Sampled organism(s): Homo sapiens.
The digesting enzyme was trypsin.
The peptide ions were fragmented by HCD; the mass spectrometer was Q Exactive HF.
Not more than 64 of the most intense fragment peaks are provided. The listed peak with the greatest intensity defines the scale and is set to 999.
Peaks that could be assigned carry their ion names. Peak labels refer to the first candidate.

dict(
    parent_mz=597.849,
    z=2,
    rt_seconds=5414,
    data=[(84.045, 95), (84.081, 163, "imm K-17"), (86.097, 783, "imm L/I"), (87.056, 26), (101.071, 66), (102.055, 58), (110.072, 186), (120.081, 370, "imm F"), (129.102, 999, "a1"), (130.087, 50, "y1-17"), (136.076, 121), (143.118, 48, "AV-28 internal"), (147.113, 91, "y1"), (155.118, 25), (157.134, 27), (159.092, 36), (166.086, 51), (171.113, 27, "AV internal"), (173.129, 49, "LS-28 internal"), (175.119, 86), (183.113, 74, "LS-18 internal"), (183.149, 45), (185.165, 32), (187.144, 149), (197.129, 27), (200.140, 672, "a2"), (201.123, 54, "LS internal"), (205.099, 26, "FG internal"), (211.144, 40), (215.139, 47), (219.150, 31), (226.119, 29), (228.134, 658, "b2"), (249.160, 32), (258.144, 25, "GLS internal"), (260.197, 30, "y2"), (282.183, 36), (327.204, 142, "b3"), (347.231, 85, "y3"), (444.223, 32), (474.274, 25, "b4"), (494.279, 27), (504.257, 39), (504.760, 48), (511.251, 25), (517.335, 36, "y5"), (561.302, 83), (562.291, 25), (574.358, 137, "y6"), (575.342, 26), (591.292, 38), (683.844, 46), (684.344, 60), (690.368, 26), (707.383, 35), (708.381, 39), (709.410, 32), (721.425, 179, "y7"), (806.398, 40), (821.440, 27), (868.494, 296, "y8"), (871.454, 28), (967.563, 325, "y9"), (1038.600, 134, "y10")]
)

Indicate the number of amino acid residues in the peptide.
The peptide is 11 residues long.

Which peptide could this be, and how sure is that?
[Carbamidomethyl]-VAVFFGGLSIK (prob. 85%)

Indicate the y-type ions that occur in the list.
y1, y2, y3, y5, y6, y7, y8, y9 and y10.

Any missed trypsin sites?
None.

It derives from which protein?
Spliceosome RNA helicase DDX39B (DDX39B, Q13838), residues 145 to 155.